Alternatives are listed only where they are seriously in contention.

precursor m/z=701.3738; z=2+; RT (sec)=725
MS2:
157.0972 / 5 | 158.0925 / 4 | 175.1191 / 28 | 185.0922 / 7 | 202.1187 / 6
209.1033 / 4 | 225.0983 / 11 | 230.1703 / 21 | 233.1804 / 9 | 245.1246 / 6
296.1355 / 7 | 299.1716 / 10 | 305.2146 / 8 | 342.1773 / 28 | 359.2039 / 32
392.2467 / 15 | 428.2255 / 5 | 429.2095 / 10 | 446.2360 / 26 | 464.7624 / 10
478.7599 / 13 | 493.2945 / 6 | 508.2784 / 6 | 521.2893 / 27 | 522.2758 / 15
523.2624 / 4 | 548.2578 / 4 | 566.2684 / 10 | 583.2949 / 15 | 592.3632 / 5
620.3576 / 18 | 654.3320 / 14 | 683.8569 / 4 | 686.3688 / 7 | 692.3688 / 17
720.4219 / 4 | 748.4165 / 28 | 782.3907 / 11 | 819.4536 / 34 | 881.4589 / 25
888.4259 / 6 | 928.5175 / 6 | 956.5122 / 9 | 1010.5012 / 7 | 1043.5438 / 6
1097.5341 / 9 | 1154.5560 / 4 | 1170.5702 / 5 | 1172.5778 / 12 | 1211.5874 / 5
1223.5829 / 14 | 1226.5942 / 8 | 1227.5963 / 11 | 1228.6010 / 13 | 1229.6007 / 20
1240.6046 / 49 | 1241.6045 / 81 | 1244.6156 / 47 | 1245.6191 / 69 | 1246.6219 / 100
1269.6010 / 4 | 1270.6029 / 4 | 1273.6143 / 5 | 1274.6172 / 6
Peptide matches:
1. [+304.2071]-SEVQAHSPSR (confidence 0.99)
Calculated mass: 1400.7333 Da
Cleavages seen: 8 of 9
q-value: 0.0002
Protein: Microtubule-associated protein 2 (Map2, P15146)
Residues: 1481-1490
Organism: Rattus norvegicus
Residues whose order the peaks leave open: P8-S9
Explained peaks:
157.10,SP-28 internal
158.09,y1-17
175.12,y1
185.09,SP internal
209.10,AH internal
225.10,HS internal
245.12,y2-17
296.14,AHS internal
299.17,VQA internal
305.21,intact tag
342.18,y3-17
359.20,y3
392.25,b1
428.23,y4-18
429.21,y4-17
446.24,y4
478.76,b6^2
493.29,a2
521.29,b2
522.28,b7^2
566.27,y5-17
583.29,y5
592.36,a3
620.36,b3
654.33,y6
692.37,p-18^2
720.42,a4
748.42,b4
782.39,y7
819.45,b5
881.46,y8
928.52,a6
956.51,b6
1010.50,y9
1043.54,b7

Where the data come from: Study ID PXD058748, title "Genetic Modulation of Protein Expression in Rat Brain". Sample species: Rattus norvegicus. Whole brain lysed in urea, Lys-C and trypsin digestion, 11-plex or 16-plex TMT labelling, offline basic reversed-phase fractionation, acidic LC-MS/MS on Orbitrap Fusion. The sample: material: whole brain. Digestion: trypsin. Fragmentation by HCD; spectra measured on Orbitrap Fusion.